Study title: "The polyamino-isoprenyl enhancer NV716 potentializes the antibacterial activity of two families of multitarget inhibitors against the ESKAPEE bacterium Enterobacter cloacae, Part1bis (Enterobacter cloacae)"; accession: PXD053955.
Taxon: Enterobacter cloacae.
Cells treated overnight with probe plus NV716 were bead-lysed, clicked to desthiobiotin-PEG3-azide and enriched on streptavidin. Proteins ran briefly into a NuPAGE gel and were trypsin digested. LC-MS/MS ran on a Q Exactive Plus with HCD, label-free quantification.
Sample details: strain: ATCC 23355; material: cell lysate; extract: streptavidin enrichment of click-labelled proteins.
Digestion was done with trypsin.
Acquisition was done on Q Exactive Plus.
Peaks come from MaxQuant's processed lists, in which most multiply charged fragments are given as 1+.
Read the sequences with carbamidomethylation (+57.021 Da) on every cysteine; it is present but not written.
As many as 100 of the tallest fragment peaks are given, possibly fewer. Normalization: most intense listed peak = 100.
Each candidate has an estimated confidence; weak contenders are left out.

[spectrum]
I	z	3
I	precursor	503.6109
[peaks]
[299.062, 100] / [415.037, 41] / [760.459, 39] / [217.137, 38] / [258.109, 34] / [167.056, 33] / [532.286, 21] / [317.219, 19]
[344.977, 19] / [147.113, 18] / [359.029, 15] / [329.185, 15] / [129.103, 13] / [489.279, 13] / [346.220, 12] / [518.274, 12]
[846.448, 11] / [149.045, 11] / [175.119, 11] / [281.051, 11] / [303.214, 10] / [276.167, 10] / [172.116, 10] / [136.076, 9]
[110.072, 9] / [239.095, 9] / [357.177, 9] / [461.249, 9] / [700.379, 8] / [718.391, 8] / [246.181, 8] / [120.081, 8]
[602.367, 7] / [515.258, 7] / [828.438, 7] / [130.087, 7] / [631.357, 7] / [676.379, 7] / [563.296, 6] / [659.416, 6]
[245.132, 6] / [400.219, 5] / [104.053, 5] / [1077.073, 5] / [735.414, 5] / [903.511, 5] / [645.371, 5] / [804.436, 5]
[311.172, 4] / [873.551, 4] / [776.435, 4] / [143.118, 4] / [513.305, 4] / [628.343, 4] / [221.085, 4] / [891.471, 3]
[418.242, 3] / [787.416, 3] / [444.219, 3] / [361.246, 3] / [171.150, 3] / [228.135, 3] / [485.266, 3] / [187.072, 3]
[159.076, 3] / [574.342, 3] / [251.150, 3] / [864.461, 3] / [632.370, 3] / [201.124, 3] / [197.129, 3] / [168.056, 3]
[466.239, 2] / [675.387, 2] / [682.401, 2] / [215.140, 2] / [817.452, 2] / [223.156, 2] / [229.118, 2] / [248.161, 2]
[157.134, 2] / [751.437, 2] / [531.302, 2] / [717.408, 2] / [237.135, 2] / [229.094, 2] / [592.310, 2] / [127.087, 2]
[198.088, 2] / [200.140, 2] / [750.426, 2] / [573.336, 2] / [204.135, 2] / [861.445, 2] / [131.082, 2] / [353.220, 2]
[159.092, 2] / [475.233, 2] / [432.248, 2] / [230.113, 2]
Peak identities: 175.119 -> y(1); 346.220 -> y(2); 461.249 -> y(3); 532.286 -> y(4); 645.371 -> y(5); 187.072 -> b(2); 864.461 -> b(8); 489.279 -> b(9)++; 444.219 -> y(3)-NH3; 515.258 -> y(4)-NH3; 628.343 -> y(5)-NH3; 518.274 -> b(5)-H2O; 631.357 -> b(6)-H2O; 718.391 -> b(7)-H2O; 846.448 -> b(8)-H2O; 159.076 -> a(2); 110.072 -> imm H
Peptide: EGLVHISQIADK[Carbamyl]R (0.90)
Calculated monoisotopic mass: 1507.8107 Da
Precursor mass error: +0.1 ppm
Explained intensity: 17%
Cleavages seen: 6 of 12
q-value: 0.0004
Protein match: Polyribonucleotide nucleotidyltransferase (pnp, A0ABD0BLY5)
Taxon: Enterobacter cloacae